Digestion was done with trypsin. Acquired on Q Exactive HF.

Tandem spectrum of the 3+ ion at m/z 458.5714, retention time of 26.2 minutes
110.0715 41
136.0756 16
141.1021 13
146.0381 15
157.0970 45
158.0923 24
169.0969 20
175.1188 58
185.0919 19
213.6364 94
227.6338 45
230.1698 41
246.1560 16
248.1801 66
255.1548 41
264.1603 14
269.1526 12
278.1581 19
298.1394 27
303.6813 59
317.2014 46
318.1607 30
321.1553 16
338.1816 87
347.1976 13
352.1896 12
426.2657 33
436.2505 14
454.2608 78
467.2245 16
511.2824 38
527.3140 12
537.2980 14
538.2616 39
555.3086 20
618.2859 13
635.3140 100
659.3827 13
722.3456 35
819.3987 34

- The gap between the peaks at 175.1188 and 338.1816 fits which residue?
  Gap 163.0628: tyrosine (Y), residue mass 163.0633.

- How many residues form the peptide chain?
  A total of 10 residues.

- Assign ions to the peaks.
  y1+ +R 175.12
y2+ +Y 338.18
y3+ +E 467.22
y4+ +A 538.26
y5+ +P 635.31
y5++ 318.16
y6+ +S 722.35
y7+ +P 819.40
b1+ +(+229.16)-S 317.20
b2+ +H 454.26
b2++ 227.63
b3+ +T 555.31
b3++ 278.16
y1-NH3+ 158.09
y2-NH3+ 321.16
y5-NH3+ 618.29
b2-H2O+ 436.25
b3-H2O+ 537.30
b3-H2O++ 269.15
a2+ 426.27
a3+ 527.31
PA-CO internal 141.10
PS-CO internal 157.10
PA internal 169.10
PS internal 185.09
PAE internal 298.14
imm H 110.07
imm Y 136.08
tag ion 230.17

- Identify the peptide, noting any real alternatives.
  (+229.16)-SHTPSPAEYR, very strong, 99%

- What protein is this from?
  Myozenin 3 (MYOZ3, F7CA91), residues 207 to 216.

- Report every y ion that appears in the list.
  y1, y2, y3, y4, y5, y6 and y7.

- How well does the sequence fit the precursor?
  Calculation gives m/z 458.5719, hence an error of -1.1 ppm.